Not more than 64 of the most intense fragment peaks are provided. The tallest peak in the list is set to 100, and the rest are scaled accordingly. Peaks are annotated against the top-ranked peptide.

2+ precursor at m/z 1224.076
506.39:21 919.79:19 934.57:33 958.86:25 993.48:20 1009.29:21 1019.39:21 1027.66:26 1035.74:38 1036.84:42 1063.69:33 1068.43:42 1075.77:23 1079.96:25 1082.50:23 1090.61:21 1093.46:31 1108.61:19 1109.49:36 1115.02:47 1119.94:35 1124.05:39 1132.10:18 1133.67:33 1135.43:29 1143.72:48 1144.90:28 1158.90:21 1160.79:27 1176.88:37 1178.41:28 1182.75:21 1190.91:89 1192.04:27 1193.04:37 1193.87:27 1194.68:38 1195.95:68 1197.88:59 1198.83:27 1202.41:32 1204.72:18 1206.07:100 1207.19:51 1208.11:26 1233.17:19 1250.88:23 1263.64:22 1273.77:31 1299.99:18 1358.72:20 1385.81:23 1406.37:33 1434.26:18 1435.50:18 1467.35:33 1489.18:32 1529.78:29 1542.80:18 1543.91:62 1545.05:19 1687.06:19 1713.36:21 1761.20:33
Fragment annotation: 506.39 y4+, 934.57 y8+, 1035.74 y9+ +T, 1299.99 y11+ +TY, 1543.91 y13+ +DE, 1019.39 b10+, 1545.05 y13+ M+1
Assignment: TLVSESASEDETYTEEGLALFR [strong, 90%]
Modified residues: none | Formula: C105H163N25O42 | Intensity explained: 11% | Bonds covered: 6 of 21 | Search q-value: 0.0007 | Protein match: HP domain-containing protein (SELMODRAFT_177604, D8S7L1) | Taxon: Selaginella moellendorffii

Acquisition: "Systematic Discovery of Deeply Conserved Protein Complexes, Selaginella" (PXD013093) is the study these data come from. The biological source of the sample is Selaginella moellendorffii. Sample details: run type: fraction series; material: green tissue; extract: native protein extract, size exclusion chromatography; fraction: SEC fraction 06. Protease for the digest: trypsin. MS used: Orbitrap Fusion Lumos. Fragments were measured at unit resolution, so match them within 0.5 m/z.